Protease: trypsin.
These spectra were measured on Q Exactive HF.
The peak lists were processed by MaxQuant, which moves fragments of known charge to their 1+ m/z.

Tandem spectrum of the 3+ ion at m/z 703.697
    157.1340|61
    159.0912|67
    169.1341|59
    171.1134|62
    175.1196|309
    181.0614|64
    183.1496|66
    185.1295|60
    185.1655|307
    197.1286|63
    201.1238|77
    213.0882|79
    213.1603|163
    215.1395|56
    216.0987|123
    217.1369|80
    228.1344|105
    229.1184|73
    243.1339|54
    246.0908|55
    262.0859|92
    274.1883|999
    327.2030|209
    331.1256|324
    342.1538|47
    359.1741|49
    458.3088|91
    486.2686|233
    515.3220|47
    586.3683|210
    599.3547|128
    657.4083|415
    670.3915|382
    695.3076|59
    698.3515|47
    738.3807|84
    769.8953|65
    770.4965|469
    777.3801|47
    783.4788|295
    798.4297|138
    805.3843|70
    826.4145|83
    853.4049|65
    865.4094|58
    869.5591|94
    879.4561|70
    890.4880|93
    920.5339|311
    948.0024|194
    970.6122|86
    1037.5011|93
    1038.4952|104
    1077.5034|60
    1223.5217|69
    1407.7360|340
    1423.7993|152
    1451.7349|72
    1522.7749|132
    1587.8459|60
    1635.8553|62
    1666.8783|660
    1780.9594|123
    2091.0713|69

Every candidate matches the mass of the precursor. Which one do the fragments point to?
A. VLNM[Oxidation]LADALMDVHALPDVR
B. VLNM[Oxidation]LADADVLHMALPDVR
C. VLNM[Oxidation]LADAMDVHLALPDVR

C fits best. Number of matched b and y ions: 10 for A, 10 for B and 12 for C.

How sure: high
Fragment matches:
175.12	y1
274.19	y2
486.27	y4
599.35	y5
670.39	y6
783.48	y7
920.53	y8
1451.73	y13
1522.77	y14
1635.86	y15
213.16	b2
327.20	b3
826.41	b8-H2O
185.17	a2